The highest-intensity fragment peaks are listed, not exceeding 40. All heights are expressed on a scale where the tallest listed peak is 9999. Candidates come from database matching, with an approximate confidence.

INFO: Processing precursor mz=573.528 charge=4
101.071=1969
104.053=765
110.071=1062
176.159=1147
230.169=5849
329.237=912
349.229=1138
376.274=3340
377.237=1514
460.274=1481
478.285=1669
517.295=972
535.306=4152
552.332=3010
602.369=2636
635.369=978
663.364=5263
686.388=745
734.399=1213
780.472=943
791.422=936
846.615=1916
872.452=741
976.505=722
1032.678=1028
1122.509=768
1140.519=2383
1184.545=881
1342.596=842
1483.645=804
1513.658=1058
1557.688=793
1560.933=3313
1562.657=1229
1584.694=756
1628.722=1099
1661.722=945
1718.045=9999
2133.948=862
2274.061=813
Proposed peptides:
* (+229.16)-FTGQAGNAMPTSC(+57.02)VPEK(+229.16) plus a calcium ion in place of two protons (+37.947 Da), site not determined, probability 90%
Organism: Nematostella vectensis
Fragment matches: 376.274 -> y1, 1184.545 -> y8, 1557.688 -> y12, 1628.722 -> y13, 377.237 -> b1, 478.285 -> b2, 535.306 -> b3, 663.364 -> b4, 734.399 -> b5, 791.422 -> b6, 976.505 -> b8, 1483.645 -> y11-NH3, 460.274 -> b2-H2O, 517.295 -> b3-H2O, 635.369 -> a4, 101.071 -> imm(Q), 104.053 -> imm(M), 230.169 -> cleaved tag

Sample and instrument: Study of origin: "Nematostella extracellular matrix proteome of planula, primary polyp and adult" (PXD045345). The biological material was derived from Nematostella vectensis. Sample details: material: decellularized mesoglea (extracellular matrix). Protein digestion was performed with trypsin. Tandem mass spectra were obtained on Q Exactive.